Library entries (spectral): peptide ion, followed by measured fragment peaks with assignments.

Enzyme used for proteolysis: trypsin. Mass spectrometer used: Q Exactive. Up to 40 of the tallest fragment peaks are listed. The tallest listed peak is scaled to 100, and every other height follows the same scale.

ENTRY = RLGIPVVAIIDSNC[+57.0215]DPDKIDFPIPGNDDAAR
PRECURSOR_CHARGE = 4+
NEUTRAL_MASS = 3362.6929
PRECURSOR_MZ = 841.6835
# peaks
- 317.19 | 6 [y(3)]
- 342.20 | 2 [int IID]
- 368.25 | 6 [b(7)^2+]
- 403.77 | 11 [b(8)^2+]
- 408.19 | 40 [y(8)^2+]
- 432.22 | 4 [y(4)]
- 440.30 | 8 [b(4)]
- 460.31 | 8 [b(9)^2+]
- 569.30 | 5 [int PDKID]
- 612.31 | 2
- 636.42 | 10 [b(6)]
- 716.37 | 8 [int PDKIDF]
- 718.31 | 9 [y(7)]
- 735.49 | 11 [b(7)]
- 758.45 | 2
- 806.53 | 19 [b(8)]
- 815.37 | 100 [y(8)]
- 824.45 | 2
- 831.40 | 2
- 888.48 | 2
- 889.50 | 3
- 919.61 | 18 [b(9)]
- 928.45 | 5 [y(9)]
- 937.48 | 3
- 1025.51 | 16 [y(10)]
- 1032.70 | 7 [b(10)]
- 1039.06 | 3 [b(19)^2+]
- 1045.43 | 4
- 1096.58 | 36 [b(20)^2+]
- 1109.50 | 4
- 1147.67 | 6
- 1156.11 | 2
- 1160.46 | 5
- 1166.52 | 3 [y(21)^2+]
- 1167.03 | 5 [y(21)^2+ iso1]
- 1170.11 | 13 [b(21)^2+]
- 1172.57 | 5 [y(11)]
- 1223.05 | 6 [y(22)^2+]
- 1233.63 | 4
- 1623.85 | 10 [b(15)]
ID confidence: 0.99

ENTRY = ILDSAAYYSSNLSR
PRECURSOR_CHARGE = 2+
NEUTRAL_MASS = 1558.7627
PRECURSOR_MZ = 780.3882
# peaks
- 129.10 | 9
- 134.99 | 9
- 136.08 | 7 [Y immonium]
- 175.12 | 13 [y(1)]
- 178.05 | 27
- 199.18 | 51 [a(2)]
- 210.03 | 100
- 212.02 | 8
- 227.18 | 10 [b(2)]
- 251.98 | 31
- 256.09 | 9
- 262.15 | 7 [y(2)]
- 270.24 | 7
- 342.20 | 9 [b(3)]
- 345.14 | 8 [int DSAA]
- 369.18 | 13
- 387.19 | 8 [int LDSA]
- 458.23 | 9
- 500.97 | 7
- 663.34 | 24 [y(6)]
- 826.41 | 52 [y(7)]
- 989.47 | 53 [y(8)]
- 1060.51 | 67 [y(9)]
- 1131.56 | 11 [y(10)]
- 1218.58 | 12 [y(11)]
- 1333.62 | 58 [y(12)]
ID confidence: 0.99